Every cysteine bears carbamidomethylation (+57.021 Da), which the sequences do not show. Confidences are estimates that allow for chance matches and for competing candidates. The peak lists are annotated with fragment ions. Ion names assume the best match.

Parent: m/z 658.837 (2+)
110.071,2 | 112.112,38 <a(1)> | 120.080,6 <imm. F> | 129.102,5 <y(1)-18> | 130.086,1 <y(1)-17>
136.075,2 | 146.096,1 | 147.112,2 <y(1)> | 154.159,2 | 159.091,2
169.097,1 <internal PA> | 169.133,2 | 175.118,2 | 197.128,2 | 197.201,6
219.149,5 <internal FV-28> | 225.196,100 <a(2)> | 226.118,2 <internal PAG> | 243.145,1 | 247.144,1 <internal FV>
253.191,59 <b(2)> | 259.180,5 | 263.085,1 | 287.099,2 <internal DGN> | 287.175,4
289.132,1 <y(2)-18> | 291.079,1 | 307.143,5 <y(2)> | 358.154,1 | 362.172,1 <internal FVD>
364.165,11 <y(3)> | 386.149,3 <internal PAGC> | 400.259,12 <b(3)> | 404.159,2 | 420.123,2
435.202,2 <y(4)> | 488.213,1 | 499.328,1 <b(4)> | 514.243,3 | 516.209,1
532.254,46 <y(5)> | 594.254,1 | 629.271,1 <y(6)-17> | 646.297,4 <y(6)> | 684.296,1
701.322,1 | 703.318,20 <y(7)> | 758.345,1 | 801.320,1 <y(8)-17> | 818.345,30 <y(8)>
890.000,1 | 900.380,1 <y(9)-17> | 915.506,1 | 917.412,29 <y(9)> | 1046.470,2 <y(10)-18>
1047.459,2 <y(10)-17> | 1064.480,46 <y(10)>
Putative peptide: [Delta:H(2)C(2)]-LLFVDGNPAGCK
P(correct): 0.85
Competing matches: none found
Modifications: an acetaldehyde adduct on the N-terminus
Calculated monoisotopic mass: 1315.6595 Da
Source protein: 4-hydroxy-tetrahydrodipicolinate synthase (dapA, A0A2M8M7C7)
Protein's organism: Prevotella intermedia
Neutral mass: 1315.659 Da
Residues whose order the peaks leave open: L1-L2

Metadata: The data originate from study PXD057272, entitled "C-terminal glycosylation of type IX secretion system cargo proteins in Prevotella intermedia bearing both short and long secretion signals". The analysed material came from Prevotella intermedia ATCC 25611 = DSM 20706. Conditions of this sample: strain: ATCC 25611; medium: brain-heart infusion and tryptic soy broth with hemin, vitamin K and cysteine; time: 24 h growth. Digestion was done with trypsin. MS instrument: Orbitrap Fusion Lumos.